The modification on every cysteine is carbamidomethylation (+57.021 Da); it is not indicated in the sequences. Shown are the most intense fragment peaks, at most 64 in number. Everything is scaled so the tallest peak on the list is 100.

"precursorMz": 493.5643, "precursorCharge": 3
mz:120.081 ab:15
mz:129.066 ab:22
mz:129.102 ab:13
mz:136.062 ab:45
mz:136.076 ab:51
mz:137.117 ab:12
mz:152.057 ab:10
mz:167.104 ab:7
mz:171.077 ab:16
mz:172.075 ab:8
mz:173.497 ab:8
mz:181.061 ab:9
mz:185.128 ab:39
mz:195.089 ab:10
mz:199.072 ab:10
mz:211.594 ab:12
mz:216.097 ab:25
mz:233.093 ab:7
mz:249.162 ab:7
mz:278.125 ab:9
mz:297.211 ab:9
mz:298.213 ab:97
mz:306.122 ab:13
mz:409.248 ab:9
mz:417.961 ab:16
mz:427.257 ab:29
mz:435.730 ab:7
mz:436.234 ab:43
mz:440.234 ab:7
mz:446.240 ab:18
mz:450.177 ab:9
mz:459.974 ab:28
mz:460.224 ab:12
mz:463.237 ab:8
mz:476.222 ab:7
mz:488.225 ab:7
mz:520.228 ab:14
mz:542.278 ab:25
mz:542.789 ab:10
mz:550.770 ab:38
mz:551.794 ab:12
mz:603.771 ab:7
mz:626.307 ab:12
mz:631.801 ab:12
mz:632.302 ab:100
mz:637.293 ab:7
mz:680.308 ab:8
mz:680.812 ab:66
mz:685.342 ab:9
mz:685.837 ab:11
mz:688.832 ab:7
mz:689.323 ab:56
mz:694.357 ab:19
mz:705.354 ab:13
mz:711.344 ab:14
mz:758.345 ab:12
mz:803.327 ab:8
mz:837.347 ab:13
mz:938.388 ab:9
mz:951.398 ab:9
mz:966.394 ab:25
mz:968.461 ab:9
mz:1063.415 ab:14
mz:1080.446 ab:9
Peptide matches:
1. TNYNDR[Label:13C(6)15N(4)]YDEIR[Label:13C(6)15N(4)] - 99%
Formula: C49[13C]12H91N11[15N]8O23
Calculated mass: 1477.6701 Da
Precursor error: +0.7 ppm
Intensity explained: 50%
Protein match: Large ribosomal subunit protein eL8 (RPL7A, P62424)
Position in protein: 224-234
Observed mass: 1477.671 Da
Residues the ladder does not order: N4-D5
Interpreted peaks: 136.076 -> immonium Y, 185.128 -> y1, 199.072 -> b2-NH3, 216.097 -> b2, 298.213 -> y2, 409.248 -> y3-H2O, 427.257 -> y3, 436.234 -> y6²⁺, 542.278 -> y4, 550.770 -> y8²⁺, 632.302 -> y9²⁺, 680.812 -> y10-NH3²⁺, 689.323 -> y10²⁺, 705.354 -> y5

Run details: The sample was sourced from Homo sapiens. Tandem mass spectra were obtained on Orbitrap Fusion.